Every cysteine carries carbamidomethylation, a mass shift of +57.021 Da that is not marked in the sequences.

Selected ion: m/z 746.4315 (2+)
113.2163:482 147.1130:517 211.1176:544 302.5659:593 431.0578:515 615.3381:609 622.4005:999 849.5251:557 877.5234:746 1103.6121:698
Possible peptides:
1. ARPVVVPSAPELEK [high, 90%]
Modifications: none | Formula: C67H114N18O20 | Error: +1.9 ppm | Explained intensity: 75% | Bonds covered: 4 of 13 | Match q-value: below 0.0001 | Protein match: Pyruvate dehydrogenase [ubiquinone] (poxB, A0A4Y4B5I4) | Residues: 178-191 | Measured neutral mass: 1490.848 Da
Ions assigned:
* 622.4005 = b6
* 877.5234 = b9
* 1103.6121 = b11
* 615.3381 = y5
* 849.5251 = a9
* 211.1176 = b2-NH3
* 147.1130 = y1

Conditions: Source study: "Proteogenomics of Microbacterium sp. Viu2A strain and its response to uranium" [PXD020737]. Species sampled: Microbacterium sp. Sample details: strain: Viu2A. Protein digestion was performed with trypsin. MS/MS acquired on Q Exactive HF.